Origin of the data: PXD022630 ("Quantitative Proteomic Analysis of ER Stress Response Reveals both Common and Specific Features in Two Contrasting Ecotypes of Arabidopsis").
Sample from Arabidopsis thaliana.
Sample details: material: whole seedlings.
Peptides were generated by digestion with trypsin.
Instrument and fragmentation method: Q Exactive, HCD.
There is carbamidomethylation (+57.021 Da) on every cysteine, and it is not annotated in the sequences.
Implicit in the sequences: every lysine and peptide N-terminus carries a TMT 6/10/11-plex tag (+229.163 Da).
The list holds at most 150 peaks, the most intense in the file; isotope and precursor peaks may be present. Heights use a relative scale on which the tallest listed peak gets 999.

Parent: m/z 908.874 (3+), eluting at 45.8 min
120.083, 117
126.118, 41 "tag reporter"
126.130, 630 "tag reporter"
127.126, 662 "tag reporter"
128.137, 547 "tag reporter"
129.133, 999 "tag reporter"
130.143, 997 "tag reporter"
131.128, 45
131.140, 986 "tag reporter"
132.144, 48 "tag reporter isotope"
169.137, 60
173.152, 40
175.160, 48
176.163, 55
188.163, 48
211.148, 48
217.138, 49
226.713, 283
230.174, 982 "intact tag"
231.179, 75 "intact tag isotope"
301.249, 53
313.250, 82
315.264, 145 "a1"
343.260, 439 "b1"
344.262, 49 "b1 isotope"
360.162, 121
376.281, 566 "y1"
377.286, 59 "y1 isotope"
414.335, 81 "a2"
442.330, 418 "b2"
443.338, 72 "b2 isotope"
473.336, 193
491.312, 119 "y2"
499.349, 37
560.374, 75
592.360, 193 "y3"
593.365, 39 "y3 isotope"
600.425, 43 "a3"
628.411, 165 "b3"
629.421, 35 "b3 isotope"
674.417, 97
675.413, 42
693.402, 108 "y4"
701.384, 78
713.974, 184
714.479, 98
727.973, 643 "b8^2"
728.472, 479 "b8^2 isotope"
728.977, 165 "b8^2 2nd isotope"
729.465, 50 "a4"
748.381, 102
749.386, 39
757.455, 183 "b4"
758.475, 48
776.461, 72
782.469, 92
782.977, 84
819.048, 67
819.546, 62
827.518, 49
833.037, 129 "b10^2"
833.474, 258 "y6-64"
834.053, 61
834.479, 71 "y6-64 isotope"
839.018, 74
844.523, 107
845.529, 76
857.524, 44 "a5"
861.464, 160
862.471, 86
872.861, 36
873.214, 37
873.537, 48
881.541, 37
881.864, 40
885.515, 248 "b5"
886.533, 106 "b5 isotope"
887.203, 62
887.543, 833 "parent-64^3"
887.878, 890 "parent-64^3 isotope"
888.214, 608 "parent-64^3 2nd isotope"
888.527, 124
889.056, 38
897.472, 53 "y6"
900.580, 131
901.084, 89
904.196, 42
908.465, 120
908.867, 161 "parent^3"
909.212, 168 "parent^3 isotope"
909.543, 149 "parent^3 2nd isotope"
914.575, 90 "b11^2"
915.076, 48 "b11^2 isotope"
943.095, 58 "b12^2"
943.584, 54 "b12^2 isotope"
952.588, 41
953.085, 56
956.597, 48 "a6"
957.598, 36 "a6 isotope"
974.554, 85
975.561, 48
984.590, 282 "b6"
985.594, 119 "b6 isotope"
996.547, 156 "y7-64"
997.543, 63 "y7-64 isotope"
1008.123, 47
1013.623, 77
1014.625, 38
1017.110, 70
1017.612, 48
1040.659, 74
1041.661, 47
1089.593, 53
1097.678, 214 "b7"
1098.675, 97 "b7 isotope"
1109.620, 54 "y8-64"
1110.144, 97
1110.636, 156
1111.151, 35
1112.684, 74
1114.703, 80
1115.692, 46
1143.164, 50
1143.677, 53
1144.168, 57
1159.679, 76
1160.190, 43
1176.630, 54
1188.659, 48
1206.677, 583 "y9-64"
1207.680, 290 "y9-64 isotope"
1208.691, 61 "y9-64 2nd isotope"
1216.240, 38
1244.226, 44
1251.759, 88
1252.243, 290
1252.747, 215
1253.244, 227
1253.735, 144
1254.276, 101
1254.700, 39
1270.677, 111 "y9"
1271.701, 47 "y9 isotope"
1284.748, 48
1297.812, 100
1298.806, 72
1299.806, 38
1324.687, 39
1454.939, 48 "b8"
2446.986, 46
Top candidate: LVWEQVLKPLYGM[+15.9949]TTDK (almost certain)
Molecular formula: C118[13C]12H209N24[15N]3O33S; Calculated monoisotopic mass: 2723.5540 Da; Share of listed intensity explained: 70%; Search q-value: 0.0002